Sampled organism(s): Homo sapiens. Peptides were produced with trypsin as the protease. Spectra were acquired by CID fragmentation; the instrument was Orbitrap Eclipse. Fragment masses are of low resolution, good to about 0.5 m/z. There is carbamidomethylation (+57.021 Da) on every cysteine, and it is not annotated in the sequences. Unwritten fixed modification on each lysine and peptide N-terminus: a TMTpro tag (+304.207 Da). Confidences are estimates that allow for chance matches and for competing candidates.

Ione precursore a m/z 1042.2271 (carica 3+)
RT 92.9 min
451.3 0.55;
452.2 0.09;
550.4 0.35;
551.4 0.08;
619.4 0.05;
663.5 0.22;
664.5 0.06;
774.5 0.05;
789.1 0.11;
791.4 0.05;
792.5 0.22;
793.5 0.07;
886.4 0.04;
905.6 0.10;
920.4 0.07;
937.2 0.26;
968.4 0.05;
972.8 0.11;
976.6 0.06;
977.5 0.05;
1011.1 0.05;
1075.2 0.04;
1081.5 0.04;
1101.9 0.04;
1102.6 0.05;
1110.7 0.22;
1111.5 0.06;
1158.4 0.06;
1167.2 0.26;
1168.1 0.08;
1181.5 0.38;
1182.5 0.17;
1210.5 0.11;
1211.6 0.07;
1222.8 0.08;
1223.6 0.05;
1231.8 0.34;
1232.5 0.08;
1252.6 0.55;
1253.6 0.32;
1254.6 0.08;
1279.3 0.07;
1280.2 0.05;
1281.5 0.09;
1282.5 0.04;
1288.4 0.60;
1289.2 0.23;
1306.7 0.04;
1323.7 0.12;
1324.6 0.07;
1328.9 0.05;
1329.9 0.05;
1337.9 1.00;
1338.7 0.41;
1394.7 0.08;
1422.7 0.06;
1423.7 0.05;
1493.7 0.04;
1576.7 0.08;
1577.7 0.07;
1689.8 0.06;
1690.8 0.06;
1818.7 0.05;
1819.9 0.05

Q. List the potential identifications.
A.
  TNVGDEGGFAPNILENSEALELVK 0.99

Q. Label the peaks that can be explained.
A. y(1)+ 451.3; y(2)+ 550.4; y(3)+ 663.5; y(4)+ 792.5; y(5)+ 905.6; y(6)+ 976.6; y(9)+ 1306.7; y(14)++ 937.2; y(15)++ 972.8; b(3)+ 619.4; b(5)+ 791.4; b(6)+ 920.4; b(7)+ 977.5; b(9)+ 1181.5; b(10)+ 1252.6; b(13)+ 1576.7; b(13)++ 789.1; b(14)+ 1689.8; b(19)++ 1110.7; b(20)++ 1167.2; b(21)++ 1231.8; b(22)++ 1288.4; b(23)++ 1337.9; b(21)-H2O++ 1222.8; y(1)+ isotope 452.2; y(2)+ isotope 551.4; y(3)+ isotope 664.5; y(4)+ isotope 793.5; b(9)+ isotope 1182.5; b(10)+ isotope 1253.6; b(13)+ isotope 1577.7; b(14)+ isotope 1690.8

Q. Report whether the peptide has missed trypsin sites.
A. Zero missed sites.